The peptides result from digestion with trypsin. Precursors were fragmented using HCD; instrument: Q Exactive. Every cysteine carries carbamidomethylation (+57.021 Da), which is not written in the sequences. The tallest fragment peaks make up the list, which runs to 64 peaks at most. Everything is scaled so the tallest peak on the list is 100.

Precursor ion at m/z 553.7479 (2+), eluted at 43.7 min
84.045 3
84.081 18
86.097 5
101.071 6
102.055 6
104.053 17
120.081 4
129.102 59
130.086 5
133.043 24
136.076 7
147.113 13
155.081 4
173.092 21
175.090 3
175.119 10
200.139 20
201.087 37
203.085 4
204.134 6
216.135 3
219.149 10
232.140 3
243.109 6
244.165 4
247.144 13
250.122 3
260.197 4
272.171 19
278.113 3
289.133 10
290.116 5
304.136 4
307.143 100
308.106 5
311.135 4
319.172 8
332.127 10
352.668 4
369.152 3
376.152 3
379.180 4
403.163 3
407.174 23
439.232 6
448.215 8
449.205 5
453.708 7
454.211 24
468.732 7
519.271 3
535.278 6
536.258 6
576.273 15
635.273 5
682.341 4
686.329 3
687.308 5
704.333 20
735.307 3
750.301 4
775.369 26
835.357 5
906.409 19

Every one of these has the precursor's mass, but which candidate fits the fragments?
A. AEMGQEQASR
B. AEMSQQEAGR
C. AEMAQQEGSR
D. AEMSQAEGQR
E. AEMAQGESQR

Pick C, AEMAQQEGSR. Match counts for b and y ions: 6 for A, 7 for B, 12 for C, 6 for D and 10 for E.

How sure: 99%
Peak labels: 175.12 -> y1+ | 319.17 -> y3+ | 448.22 -> y4+ | 576.27 -> y5+ | 704.33 -> y6+ | 352.67 -> y6++ | 775.37 -> y7+ | 906.41 -> y8+ | 453.71 -> y8++ | 201.09 -> b2+ | 332.13 -> b3+ | 403.16 -> b4+ | 687.31 -> y6-NH3+ | 379.18 -> y7-H2O++ | 173.09 -> a2+ | 304.14 -> a3+ | 84.05 -> immonium E-H2O | 101.07 -> immonium Q | 102.06 -> immonium E | 104.05 -> immonium M